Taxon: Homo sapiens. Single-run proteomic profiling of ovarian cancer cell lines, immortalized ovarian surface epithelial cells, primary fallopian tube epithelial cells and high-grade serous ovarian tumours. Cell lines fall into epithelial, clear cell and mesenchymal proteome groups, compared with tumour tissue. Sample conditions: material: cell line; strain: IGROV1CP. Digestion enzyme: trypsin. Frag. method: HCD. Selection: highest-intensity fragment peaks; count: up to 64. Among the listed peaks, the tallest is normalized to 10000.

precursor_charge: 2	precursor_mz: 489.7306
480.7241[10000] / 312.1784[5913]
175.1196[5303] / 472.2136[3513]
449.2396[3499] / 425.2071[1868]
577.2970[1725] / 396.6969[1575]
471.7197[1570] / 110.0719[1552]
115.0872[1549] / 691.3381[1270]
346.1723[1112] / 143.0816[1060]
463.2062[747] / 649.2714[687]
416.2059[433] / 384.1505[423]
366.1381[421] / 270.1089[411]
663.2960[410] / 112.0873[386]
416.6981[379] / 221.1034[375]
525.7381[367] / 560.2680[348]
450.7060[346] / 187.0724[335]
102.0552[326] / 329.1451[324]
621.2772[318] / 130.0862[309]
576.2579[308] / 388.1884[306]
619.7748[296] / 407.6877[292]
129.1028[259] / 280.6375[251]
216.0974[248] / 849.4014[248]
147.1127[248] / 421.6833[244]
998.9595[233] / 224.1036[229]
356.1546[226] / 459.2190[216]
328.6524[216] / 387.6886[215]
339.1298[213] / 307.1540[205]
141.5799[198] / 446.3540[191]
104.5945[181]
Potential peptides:
- EGTNQHHR: 0.99
Modifications: none; Calculated monoisotopic mass: 977.4427 Da; Share of listed intensity explained: 72%; Bonds covered: 7 of 7; Protein: Probable bifunctional dTTP/UTP pyrophosphatase/methyltransferase protein (ASMTL, O95671); Position in protein: 397-404; Taxon: Homo sapiens
Annotated peaks:
y1: 175.1196
y2: 312.1784
y3: 449.2396
y4: 577.2970
y5: 691.3381
y5(2+): 346.1723
y6(2+): 396.6969
y7: 849.4014
y7(2+): 425.2071
b2: 187.0724
y4-17: 560.2680
y4-17(2+): 280.6375
y6-18(2+): 387.6886
y6-17(2+): 388.1884
y7-18(2+): 416.2059
y7-17(2+): 416.6981
b3-18: 270.1089
b4-18: 384.1505
b6-18: 649.2714
a1: 102.0552
parent-18(2+): 480.7241
internal TN: 216.0974
H immonium: 110.0719
R-17 immonium: 112.0873